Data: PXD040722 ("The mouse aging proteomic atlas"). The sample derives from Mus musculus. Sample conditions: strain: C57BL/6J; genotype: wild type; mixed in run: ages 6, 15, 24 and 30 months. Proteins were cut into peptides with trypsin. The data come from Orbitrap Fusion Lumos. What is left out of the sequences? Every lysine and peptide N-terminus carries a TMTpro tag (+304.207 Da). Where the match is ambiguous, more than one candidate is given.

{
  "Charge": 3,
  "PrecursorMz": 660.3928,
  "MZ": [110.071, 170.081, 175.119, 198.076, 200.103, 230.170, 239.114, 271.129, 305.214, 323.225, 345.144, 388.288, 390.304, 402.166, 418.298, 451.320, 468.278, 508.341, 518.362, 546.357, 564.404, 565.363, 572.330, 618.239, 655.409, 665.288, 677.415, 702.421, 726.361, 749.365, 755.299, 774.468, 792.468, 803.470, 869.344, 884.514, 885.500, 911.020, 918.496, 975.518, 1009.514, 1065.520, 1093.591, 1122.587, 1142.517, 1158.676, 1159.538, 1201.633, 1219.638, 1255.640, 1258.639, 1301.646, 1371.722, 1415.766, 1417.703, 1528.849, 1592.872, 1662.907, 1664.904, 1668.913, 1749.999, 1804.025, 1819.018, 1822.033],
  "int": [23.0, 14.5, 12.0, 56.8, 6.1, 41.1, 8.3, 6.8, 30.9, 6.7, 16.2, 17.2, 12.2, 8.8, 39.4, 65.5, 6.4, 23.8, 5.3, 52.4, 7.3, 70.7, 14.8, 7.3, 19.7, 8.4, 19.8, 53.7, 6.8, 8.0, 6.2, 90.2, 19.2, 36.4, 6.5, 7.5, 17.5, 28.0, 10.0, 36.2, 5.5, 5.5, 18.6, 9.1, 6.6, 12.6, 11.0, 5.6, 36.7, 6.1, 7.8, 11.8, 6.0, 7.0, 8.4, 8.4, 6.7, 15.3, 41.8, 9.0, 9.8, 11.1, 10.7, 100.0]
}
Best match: YEEKEQIK [0.90]
Modifications: only the fixed ones
Elemental formula: C71[13C]21H150N14[15N]6O26
Calculated monoisotopic mass: 1978.1557 Da
Precursor error: +0.5 ppm
Share of listed intensity explained: 10%
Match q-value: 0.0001
Protein's organism: Mus musculus
Precursor neutral mass: 1978.157 Da
Order not fixed by the main ion series: K4-Q6
Annotation:
y1	451.320
y2	564.404
b1	468.278
b3	726.361
b6	1415.766
b7	1528.849
cleaved tag	305.214